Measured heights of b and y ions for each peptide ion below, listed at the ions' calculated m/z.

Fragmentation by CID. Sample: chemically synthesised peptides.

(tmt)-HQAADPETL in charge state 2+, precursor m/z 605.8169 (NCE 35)
-----
233.150 | 4.0 y2
367.229 | 3.0 b1
376.698 | 5.0 b5^2+
425.224 | 4.0 b6^2+
459.245 | 44.0 y4
489.746 | 25.0 b7^2+
495.288 | 3.0 b2
540.270 | 48.0 b8^2+
566.325 | 6.0 b3
574.272 | 10.0 y5
637.362 | 15.0 b4
716.346 | 1.0 y7
752.389 | 100.0 b5
844.405 | 2.0 y8
849.442 | 1.0 b6
978.484 | 9.0 b7
-----

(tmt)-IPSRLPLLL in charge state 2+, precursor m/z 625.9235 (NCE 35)
-----
245.186 | 2.0 y2
342.224 | 8.0 b4^2+
343.254 | 34.0 b1
398.766 | 2.0 b5^2+
447.292 | 2.0 b6^2+
455.323 | 3.0 y4
503.834 | 13.0 b7^2+
527.339 | 1.0 b3
560.376 | 39.0 b8^2+
568.407 | 3.0 y5
683.440 | 2.0 b4
796.524 | 3.0 b5
811.540 | 1.0 y7
908.593 | 100.0 y8
1006.661 | 3.0 b7
-----

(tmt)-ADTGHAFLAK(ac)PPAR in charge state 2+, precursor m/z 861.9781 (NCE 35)
-----
301.207 | 11.0 b1
343.209 | 4.0 y3
416.234 | 86.0 b2
440.262 | 86.0 y4
465.238 | 6.0 b7^2+
471.282 | 4.0 y8^2+
517.282 | 14.0 b3
521.780 | 1.0 b8^2+
557.298 | 5.0 b9^2+
574.303 | 24.0 b4
575.330 | 8.0 y10^2+
603.841 | 3.0 y11^2+
610.367 | 36.0 y5
642.351 | 9.0 b10^2+
654.365 | 3.0 y12^2+
681.404 | 46.0 y6
711.362 | 54.0 b5
739.404 | 2.0 b12^2+
774.922 | 6.0 b13^2+
782.399 | 54.0 b6
794.488 | 41.0 y7
929.468 | 38.0 b7
941.557 | 61.0 y8
1012.594 | 59.0 y9
1042.552 | 34.0 b8
1113.589 | 39.0 b9
1149.653 | 28.0 y10
1206.674 | 32.0 y11
1283.695 | 100.0 b10
1307.722 | 83.0 y12
1380.747 | 2.0 b11
1422.749 | 17.0 y13
1548.837 | 8.0 b13
-----

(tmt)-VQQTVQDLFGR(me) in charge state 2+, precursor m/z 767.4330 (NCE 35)
-----
246.156 | 1.0 y2
329.239 | 19.0 b1
393.224 | 4.0 y3
457.297 | 17.0 b2
475.259 | 1.0 y8^2+
506.309 | 80.0 y4
585.356 | 16.0 b3
603.317 | 2.0 y10^2+
621.336 | 7.0 y5
686.403 | 17.0 b4
749.394 | 11.0 y6
785.472 | 23.0 b5
848.462 | 10.0 y7
913.530 | 12.0 b6
949.510 | 18.0 y8
1028.557 | 100.0 b7
1077.569 | 12.0 y9
1141.641 | 15.0 b8
1205.627 | 29.0 y10
1288.710 | 9.0 b9
1345.731 | 10.0 b10
-----

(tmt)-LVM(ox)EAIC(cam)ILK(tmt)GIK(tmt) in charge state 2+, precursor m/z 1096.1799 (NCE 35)
-----
343.254 | 17.0 b1
376.276 | 60.0 y1
442.323 | 24.0 b2
489.360 | 14.0 y2
546.381 | 64.0 y3
565.407 | 2.0 y6^2+
589.358 | 8.0 b3
645.423 | 9.0 y7^2+
701.965 | 6.0 y8^2+
718.401 | 20.0 b4
737.483 | 24.0 y9^2+
789.438 | 27.0 b5
802.005 | 9.0 y10^2+
823.493 | 23.0 b10^2+
852.004 | 18.0 b11^2+
875.522 | 8.0 y11^2+
902.522 | 43.0 b6
903.639 | 76.0 y4
908.546 | 46.0 b12^2+
925.056 | 14.0 y12^2+
1016.723 | 79.0 y5
1062.552 | 20.0 b7
1129.807 | 27.0 y6
1175.637 | 21.0 b8
1288.721 | 35.0 b9
1289.838 | 100.0 y7
1402.922 | 43.0 y8
1473.959 | 39.0 y9
1603.002 | 22.0 y10
1645.979 | 34.0 b10
1703.000 | 7.0 b11
1750.037 | 16.0 y11
1816.084 | 31.0 b12
1849.105 | 7.0 y12
-----

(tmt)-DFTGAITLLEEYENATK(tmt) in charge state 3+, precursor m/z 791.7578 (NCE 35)
-----
331.705 | 3.1 y4^2+
345.197 | 3.1 b1
376.276 | 82.7 y1
477.323 | 58.2 y2
492.266 | 6.1 b2
542.280 | 5.1 y7^2+
548.361 | 38.8 y3
593.313 | 8.2 b3
606.801 | 6.1 y8^2+
650.335 | 6.1 b4
662.403 | 31.6 y4
663.343 | 18.4 y9^2+
719.885 | 31.6 y10^2+
721.372 | 22.4 b5
770.409 | 100.0 y11^2+
826.951 | 6.1 y12^2+
834.456 | 23.5 b6
862.469 | 10.2 y13^2+
890.980 | 12.2 y14^2+
935.504 | 11.2 b7
941.504 | 13.3 y15^2+
954.509 | 10.2 y6
1015.038 | 70.4 y16^2+
1048.588 | 23.5 b8
1083.552 | 7.1 y7
1161.672 | 16.3 b9
1212.595 | 6.1 y8
1290.714 | 11.2 b10
1325.679 | 2.0 y9
1419.757 | 8.2 b11
1711.863 | 1.0 b13
-----

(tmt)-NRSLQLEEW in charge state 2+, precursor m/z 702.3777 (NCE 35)
-----
205.097 | 1.0 y1
334.140 | 1.0 y2
344.213 | 1.0 b1
350.719 | 1.0 b4^2+
414.748 | 13.0 b5^2+
463.182 | 3.0 y3
471.290 | 11.0 b6^2+
500.314 | 3.0 b2
535.811 | 62.0 b7^2+
587.346 | 3.0 b3
600.333 | 100.0 b8^2+
828.489 | 9.0 b5
941.573 | 7.0 b6
1060.542 | 2.0 y8
1070.616 | 13.0 b7
1199.658 | 7.0 b8
-----

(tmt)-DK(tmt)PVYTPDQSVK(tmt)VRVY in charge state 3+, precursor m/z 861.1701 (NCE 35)
-----
345.197 | 11.5 b1
351.731 | 3.8 b2^2+
400.258 | 1.9 b3^2+
437.251 | 3.8 y3
447.292 | 1.9 y5^2+
449.792 | 13.5 b4^2+
496.826 | 3.8 y6^2+
531.323 | 15.4 b5^2+
536.319 | 3.8 y4
540.342 | 5.8 y7^2+
581.847 | 15.4 b6^2+
604.372 | 100.0 y8^2+
661.885 | 1.9 y9^2+
687.887 | 28.8 b8^2+
702.455 | 17.3 b2
710.411 | 32.7 y10^2+
751.916 | 11.5 b9^2+
760.935 | 7.7 y11^2+
795.432 | 7.7 b10^2+
842.467 | 7.7 y12^2+
893.577 | 9.6 y5
898.576 | 7.7 b4
940.528 | 21.2 y14^2+
992.645 | 7.7 y6
1023.596 | 5.8 b12^2+
1061.640 | 11.5 b5
1073.130 | 5.8 b13^2+
1079.677 | 9.6 y7
1119.156 | 23.1 y15^2+
1162.687 | 11.5 b6
1207.736 | 21.2 y8
1322.763 | 1.9 y9
1374.767 | 44.2 b8
1419.816 | 21.2 y10
1520.863 | 3.8 y11
1683.927 | 1.9 y12
1880.048 | 3.8 y14
-----

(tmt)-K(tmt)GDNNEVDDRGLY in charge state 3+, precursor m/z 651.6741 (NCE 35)
-----
294.218 | 2.0 b1^2+
352.187 | 3.0 y3
380.242 | 60.0 b3^2+
437.263 | 6.0 b4^2+
494.285 | 10.0 b5^2+
508.288 | 20.0 y4
558.806 | 24.0 b6^2+
587.428 | 3.0 b1
597.773 | 41.0 y10^2+
608.340 | 12.0 b7^2+
623.315 | 58.0 y5
665.854 | 100.0 b8^2+
723.367 | 38.0 b9^2+
738.342 | 5.0 y6
759.477 | 3.0 b3
801.418 | 1.0 b10^2+
829.929 | 1.0 b11^2+
837.410 | 7.0 y7
886.471 | 3.0 b12^2+
966.453 | 2.0 y8
1080.496 | 2.0 y9
1194.539 | 12.0 y10
-----